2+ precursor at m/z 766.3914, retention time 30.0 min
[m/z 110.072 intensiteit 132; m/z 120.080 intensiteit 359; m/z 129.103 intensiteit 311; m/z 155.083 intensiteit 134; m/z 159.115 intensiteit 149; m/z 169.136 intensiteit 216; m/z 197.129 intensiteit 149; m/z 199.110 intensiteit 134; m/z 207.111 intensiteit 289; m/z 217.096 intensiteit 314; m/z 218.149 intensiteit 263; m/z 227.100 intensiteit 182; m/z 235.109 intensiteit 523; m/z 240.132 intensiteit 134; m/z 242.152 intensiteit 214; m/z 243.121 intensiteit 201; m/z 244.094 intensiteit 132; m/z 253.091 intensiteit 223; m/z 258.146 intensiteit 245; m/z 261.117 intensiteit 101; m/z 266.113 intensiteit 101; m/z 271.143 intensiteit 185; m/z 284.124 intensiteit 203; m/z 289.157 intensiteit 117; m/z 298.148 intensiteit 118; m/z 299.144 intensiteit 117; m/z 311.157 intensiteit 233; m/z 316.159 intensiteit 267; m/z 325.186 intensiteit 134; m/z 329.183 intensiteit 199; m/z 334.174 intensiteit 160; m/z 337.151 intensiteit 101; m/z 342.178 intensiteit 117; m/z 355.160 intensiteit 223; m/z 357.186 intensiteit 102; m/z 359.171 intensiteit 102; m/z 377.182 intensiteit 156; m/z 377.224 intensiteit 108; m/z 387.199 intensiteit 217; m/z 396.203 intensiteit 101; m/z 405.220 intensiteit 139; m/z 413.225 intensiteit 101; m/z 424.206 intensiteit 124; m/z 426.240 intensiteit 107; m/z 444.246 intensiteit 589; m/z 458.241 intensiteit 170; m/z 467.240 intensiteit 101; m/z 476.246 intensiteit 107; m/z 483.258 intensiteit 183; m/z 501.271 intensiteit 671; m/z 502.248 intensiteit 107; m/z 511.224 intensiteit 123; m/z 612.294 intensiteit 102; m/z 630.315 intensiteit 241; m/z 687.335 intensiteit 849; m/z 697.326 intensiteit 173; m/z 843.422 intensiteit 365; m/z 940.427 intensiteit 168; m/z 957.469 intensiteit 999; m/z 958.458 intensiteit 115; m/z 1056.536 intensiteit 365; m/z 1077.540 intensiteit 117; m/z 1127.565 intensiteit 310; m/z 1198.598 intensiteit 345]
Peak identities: 120.080 [imm F], 129.103 [y1-H2O+], 155.083 [internal GP], 207.111 [a2+], 217.096 [b2-H2O+], 218.149 [y2+], 235.109 [b2+], 242.152 [internal VAA], 244.094 [internal GEG], 258.146 [internal SVA], 266.113 [internal EGP-H2O], 271.143 [internal VNG], 284.124 [internal EGP], 316.159 [b3-H2O+], 329.183 [y3-H2O+], 334.174 [b3+], 342.178 [internal AVNG], 355.160 [internal GPEA], 387.199 [b4-H2O+], 405.220 [b4+], 426.240 [y4-H2O+], 444.246 [y4+], 458.241 [b5-H2O+], 476.246 [b5+], 483.258 [y5-H2O+], 501.271 [y5+], 612.294 [y6-H2O+], 630.315 [y6+], 687.335 [y7+], 843.422 [y9+], 940.427 [y10-NH3+], 957.469 [y10+], 1056.536 [y11+], 1127.565 [y12+], 1198.598 [y13+]
Proposed sequence: FSVAAVNGVGEGPEAK
ID confidence: 99%
Competing matches: none found
Molecular formula: C67H106N18O23
Mass error: +0.3 ppm
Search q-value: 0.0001
Protein match: Tyrosine-protein kinase receptor (ROS1, A0A5F9C5R2)
Protein positions: 267-282
Organism: Oryctolagus cuniculus
Stretches of unproven order: F1-S2, G8-V9, P13-E14, A15-K16

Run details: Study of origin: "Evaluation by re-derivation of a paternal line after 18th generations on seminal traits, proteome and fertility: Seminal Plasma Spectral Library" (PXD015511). Sample from Oryctolagus cuniculus. The study asks whether 18 generations of selection for daily weight gain in a paternal rabbit line changed semen traits, the seminal plasma and sperm proteome, and fertility, by comparing two groups re-derived from vitrified embryos. These runs form a spectral library: a pool of seminal plasma from both groups, split into gel slices and run in data-dependent mode to support later SWATH quantification. The sample: strain: paternal line R; material: seminal plasma; extract: 1D SDS-PAGE gel slices, in-gel trypsin digest. The proteins had been digested by trypsin. Data were collected on TripleTOF 5600.